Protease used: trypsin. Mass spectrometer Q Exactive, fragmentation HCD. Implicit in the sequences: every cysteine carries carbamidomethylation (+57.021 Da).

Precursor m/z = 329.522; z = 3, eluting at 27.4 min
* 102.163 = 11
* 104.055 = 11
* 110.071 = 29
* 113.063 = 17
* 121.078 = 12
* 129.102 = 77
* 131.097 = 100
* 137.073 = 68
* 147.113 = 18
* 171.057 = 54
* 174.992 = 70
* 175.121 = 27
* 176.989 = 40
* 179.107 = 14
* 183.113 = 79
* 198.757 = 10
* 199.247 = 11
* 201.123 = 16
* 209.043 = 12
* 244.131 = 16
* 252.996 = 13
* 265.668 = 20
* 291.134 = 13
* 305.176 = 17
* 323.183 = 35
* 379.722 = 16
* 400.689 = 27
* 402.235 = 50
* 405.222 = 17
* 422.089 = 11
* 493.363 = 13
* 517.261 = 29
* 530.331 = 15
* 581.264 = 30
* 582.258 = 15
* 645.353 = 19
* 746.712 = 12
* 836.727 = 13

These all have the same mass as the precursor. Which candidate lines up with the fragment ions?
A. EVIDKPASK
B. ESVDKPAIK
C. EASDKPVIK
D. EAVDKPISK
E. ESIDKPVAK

Final answer: A, EVIDKPASK. Ion matches (b and y): 8 for A, 1 for B, 1 for C, 1 for D and 1 for E.

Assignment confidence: 99%
Peak annotations: 129.102 [y1-H2O]; 147.113 [y1]; 201.123 [a2]; 265.668 [y5 2+]; 305.176 [y3]; 323.183 [y6 2+]; 379.722 [y7 2+]; 402.235 [y4]; 530.331 [y5]; 645.353 [y6]